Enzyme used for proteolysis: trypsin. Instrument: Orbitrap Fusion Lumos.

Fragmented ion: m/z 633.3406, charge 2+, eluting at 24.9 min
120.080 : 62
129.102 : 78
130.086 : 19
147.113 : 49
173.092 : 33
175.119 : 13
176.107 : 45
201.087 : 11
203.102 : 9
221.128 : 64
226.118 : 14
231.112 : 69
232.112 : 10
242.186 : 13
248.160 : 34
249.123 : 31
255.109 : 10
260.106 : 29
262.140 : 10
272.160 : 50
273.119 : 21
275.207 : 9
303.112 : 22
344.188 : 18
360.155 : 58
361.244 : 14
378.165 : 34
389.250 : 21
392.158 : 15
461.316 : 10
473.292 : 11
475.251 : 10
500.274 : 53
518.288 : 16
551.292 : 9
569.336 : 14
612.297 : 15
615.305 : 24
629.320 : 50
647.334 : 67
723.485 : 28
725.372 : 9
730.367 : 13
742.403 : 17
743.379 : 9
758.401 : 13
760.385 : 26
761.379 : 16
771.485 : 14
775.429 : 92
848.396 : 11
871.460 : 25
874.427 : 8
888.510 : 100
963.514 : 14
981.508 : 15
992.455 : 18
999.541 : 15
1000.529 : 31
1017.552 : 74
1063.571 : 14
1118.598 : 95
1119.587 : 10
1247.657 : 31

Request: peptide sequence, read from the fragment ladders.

In neutral form, the 2+ precursor at m/z 633.3406 has a mass of 1264.667 Da.

The y series goes from the C-terminus, and its starting value is water plus a proton (19.018):
y1 147.113: +128.095 = K
y2 275.207: +128.094 = K
y3 389.250: +114.043 = N
y4 518.288: +129.038 = E
y5 647.334: +129.046 = E
y6 775.429: +128.095 = K
y7 888.510: +113.081 = L/I
y8 1017.552: +129.042 = E
y9 1118.598: +101.046 = T
Remainder from the last y ion to MH+: 147.08 = F

b ladder from the N-terminus, baseline proton = 1.007:
b2 249.123: +248.116 = maybe F + T; order not shown
b3 378.165: +129.042 = E

The matched peptide is FTELKEENKK, calculated mass 1264.666 Da. These steps cannot tell L from I.

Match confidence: confident
Assigned peaks: Imm-F (120.080); y1-H2O+ (129.102); y1-NH3+ (130.086); y1+ (147.113); a2+ (221.128); b2-H2O+ (231.112); int. LK (242.186); b2+ (249.123); y2+ (275.207); b3-H2O+ (360.155); b3+ (378.165); y3+ (389.250); y4+ (518.288); y5-H2O+ (629.320); y5+ (647.334); y6-NH3+ (758.401); y6+ (775.429); y7+ (888.510); y8-H2O+ (999.541); y8-NH3+ (1000.529); y8+ (1017.552); y9+ (1118.598)